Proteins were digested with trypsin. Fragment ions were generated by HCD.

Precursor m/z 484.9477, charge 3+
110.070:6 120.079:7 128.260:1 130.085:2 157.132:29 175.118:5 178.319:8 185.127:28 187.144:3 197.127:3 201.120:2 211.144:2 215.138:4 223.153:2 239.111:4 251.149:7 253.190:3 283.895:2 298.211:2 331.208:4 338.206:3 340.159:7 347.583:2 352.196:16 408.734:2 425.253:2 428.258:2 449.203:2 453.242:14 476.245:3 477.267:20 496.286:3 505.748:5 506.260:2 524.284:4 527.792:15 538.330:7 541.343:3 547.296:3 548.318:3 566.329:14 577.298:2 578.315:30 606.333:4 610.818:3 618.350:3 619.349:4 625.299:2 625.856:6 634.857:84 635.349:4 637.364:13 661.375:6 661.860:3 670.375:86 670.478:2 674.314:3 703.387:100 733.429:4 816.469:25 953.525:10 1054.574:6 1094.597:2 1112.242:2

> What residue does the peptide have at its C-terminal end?
Arginine, written R.

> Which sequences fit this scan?
IALTTHLPQFGVR
Est. probability: 0.99

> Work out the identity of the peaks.
175.118 y_1+ +R, 331.208 y_3+ +GV, 606.333 y_5+ +QF, 703.387 y_6+ +P, 352.196 y_6++, 816.469 y_7+ +L, 408.734 y_7++, 953.525 y_8+ +H, 477.267 y_8++, 1054.574 y_9+ +T, 527.792 y_9++, 578.315 y_10++ +T, 634.857 y_11++ +L, 670.375 y_12++ +A, 185.127 b_2+ +IA, 298.211 b_3+ +L, 637.364 b_6+ +TTH, 625.856 y_11-H2O++, 661.375 y_12-H2O++, 661.860 y_12-NH3++, 619.349 b_6-H2O+, 157.132 a_2+, 187.144 int. LT-CO, 197.127 int. LT-H2O, 211.144 int. LP, 215.138 int. LT, 223.153 int. HL-CO, 239.111 int. TH, 251.149 int. HL, 340.159 int. TTH, 453.242 int. LTTH, 110.070 imm H, 120.079 imm F

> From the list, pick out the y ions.
y1, y3, y5, y6, y7, y8, y9, y10, y11 and y12.

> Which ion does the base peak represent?
Identity of m/z 703.387: y_6+ - the last 6 residues (PQFGVR), charge 1+.

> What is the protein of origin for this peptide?
ATP-dependent RNA helicase (FGENESH: predicted gene_10.327, A0A0K3CIY5, Rhodotorula toruloides), residues 220 to 232.